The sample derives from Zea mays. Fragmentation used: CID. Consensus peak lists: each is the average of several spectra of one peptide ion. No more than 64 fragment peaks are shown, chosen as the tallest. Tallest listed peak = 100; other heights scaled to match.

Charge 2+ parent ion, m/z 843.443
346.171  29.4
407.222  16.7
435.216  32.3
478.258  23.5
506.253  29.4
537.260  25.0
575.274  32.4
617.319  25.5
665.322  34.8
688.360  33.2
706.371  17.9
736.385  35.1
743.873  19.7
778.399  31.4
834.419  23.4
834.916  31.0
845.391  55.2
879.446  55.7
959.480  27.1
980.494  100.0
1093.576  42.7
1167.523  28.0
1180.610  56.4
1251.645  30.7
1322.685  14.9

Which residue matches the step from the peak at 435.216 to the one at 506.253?
The step is 71.037; alanine (A) has residue mass 71.037 and matches it.

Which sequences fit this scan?
1. ISYAASLTTLQTAMSK [99%]

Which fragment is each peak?
346.171 -> b3-H2O, 407.222 -> a4, 435.216 -> b4, 478.258 -> a5, 506.253 -> b5, 537.260 -> y5, 575.274 -> b6-H2O, 617.319 -> y12-H2O^2, 665.322 -> y6, 688.360 -> b7-H2O, 706.371 -> b7, 778.399 -> y7, 834.419 -> prec-H2O^2, 834.916 -> prec-NH3^2, 879.446 -> y8, 980.494 -> y9, 1093.576 -> y10, 1180.610 -> y11, 1251.645 -> y12, 1322.685 -> y13

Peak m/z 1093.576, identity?
m/z 1093.576 is assigned as y10, that is, the last 10 residues (LTTLQTAMSK), charge 1+.

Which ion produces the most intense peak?
Ion y9 is the peak at m/z 980.494: the last 9 residues (TTLQTAMSK), charge 1+.

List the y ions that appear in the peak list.
y5, y6, y7, y8, y9, y10, y11, y12 and y13.